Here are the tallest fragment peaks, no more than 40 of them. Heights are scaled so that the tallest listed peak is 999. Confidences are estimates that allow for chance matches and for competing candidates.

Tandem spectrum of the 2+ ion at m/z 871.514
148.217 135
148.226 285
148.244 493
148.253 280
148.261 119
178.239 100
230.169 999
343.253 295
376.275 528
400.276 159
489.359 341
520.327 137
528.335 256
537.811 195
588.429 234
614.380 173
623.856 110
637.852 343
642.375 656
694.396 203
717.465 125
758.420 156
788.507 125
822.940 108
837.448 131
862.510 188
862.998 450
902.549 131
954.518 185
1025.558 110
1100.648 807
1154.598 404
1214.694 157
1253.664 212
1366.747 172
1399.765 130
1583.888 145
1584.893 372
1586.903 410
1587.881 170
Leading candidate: (+229.16)-LGQNPTNAEVLK(+229.16)
Chance of being right: 99%
Mods: a TMT 6/10/11-plex tag on the N-terminus and a TMT 6/10/11-plex tag on K12
Chemical formula: C71[13C]8H134N18[15N]2O23
Theoretical neutral mass: 1741.0140 Da
Bond coverage: 10 of 11
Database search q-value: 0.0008
From protein: Myosin light polypeptide 6 (MYL6B, A0ABI7ZUQ2)
Specificity: one end was not made by the enzyme
Residues whose order the peaks leave open: P5-T6
Interpreted peaks:
148.217 135 ?
148.226 285 ?
148.244 493 ?
148.253 280 ?
148.261 119 ?
178.239 100 ?
230.169 999 cleaved tag
343.253 295 b1
376.275 528 y1
400.276 159 b2
489.359 341 y2
520.327 137 ?
528.335 256 b3
537.811 195 ?
588.429 234 y3
614.380 173 a4
623.856 110 ?
637.852 343 ?
642.375 656 b4
694.396 203 ?
717.465 125 y4
758.420 156 ?
788.507 125 y5
822.940 108 ?
837.448 131 ?
862.510 188 prec-H2O(2+)
862.998 450 prec-NH3(2+)
902.549 131 y6
954.518 185 b7
1025.558 110 b8
1100.648 807 y8
1154.598 404 b9
1214.694 157 y9
1253.664 212 b10
1366.747 172 b11
1399.765 130 y11
1583.888 145 ?
1584.893 372 ?
1586.903 410 ?
1587.881 170 ?

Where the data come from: Sample from Felis catus. Conditions of this sample: material: kidney cortex. Cleaved with trypsin. Tandem mass spectra were obtained on Orbitrap Fusion Lumos.